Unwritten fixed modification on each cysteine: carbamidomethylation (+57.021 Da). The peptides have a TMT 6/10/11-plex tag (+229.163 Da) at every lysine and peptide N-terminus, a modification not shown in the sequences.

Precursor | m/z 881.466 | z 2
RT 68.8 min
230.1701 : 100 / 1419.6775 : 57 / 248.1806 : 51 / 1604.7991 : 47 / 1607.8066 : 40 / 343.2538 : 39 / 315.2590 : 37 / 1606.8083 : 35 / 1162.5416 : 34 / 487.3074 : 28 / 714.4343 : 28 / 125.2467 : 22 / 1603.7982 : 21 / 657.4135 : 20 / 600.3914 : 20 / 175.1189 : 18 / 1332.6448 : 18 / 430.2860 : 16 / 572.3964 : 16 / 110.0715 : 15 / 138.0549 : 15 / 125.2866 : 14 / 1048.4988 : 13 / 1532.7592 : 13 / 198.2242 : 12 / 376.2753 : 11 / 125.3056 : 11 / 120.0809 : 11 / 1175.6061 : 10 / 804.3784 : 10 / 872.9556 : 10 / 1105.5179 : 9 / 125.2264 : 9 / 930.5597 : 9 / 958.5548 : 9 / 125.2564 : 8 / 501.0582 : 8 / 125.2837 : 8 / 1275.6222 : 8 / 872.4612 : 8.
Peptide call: ISGLGGPFGCLNNAR - 99%
Modifications: only the fixed ones; Monoisotopic mass: 1760.9195 Da; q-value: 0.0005; From protein: Glutaryl-CoA dehydrogenase, mitochondrial (gcdh, A0ABZ3NPT3); Protein positions: 280-294; Neutral mass: 1760.917 Da; Residues whose order the peaks leave open: P7-F8, G9-C10, L11-A14
Annotation:
175.1189	y_1
804.3784	y_7
1048.4988	y_9
1105.5179	y_10
1162.5416	y_11
1275.6222	y_12
1332.6448	y_13
1419.6775	y_14
343.2538	b_1
430.2860	b_2
487.3074	b_3
600.3914	b_4
657.4135	b_5
714.4343	b_6
958.5548	b_8
1175.6061	b_10
315.2590	a_1
572.3964	a_4
930.5597	a_8
872.4612	precursor-H2O^2
872.9556	precursor-NH3^2
120.0809	imm F
230.1701	tag ion

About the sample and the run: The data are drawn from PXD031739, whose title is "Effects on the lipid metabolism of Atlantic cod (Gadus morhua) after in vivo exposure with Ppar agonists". The sample material stems from Gadus morhua. Conditions of this sample: material: liver. The digest was prepared with trypsin. MS/MS on Q Exactive, fragmentation by HCD.